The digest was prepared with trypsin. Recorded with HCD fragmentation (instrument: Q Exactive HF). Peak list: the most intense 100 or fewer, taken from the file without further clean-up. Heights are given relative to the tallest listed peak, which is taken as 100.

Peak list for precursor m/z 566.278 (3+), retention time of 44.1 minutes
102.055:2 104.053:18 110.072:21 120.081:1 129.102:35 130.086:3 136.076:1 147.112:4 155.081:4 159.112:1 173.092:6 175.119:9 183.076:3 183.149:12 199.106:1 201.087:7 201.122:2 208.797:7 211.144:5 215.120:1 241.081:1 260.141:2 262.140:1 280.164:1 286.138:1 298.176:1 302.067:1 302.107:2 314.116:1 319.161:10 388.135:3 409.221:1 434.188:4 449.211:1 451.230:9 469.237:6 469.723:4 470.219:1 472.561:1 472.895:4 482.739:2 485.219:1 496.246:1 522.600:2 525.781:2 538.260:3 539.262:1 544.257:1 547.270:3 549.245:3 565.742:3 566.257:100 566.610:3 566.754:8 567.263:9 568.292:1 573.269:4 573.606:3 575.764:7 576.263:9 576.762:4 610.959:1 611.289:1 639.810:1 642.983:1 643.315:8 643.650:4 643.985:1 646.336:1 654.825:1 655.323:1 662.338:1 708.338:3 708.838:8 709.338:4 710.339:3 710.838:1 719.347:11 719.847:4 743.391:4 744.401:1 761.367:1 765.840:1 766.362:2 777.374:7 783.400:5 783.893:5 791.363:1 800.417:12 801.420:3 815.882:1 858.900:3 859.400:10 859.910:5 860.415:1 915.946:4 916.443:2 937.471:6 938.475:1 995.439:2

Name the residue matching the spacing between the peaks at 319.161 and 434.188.
Spacing 115.027 -> aspartate (D), residue mass 115.027.

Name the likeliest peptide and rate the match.
MKEEEIHGPVIDGDK (99%)

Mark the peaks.
102.055 immonium E; 104.053 immonium M; 110.072 immonium H; 129.102 y1-H2O; 130.086 y1-NH3; 147.112 y1; 260.141 b2; 262.140 y2; 286.138 IDG internal; 319.161 y3; 388.135 EEE internal; 434.188 y4; 449.211 b7++; 469.237 y9++; 522.600 y14+++; 525.781 y10++; 547.270 y5; 646.336 y6; 654.825 y12++; 655.323 y12++ iso1; 719.347 y13++; 719.847 y13++ iso1; 743.391 y7; 744.401 y7 iso1; 783.400 y14++; 800.417 y8; 801.420 y8 iso1; 937.471 y9; 938.475 y9 iso1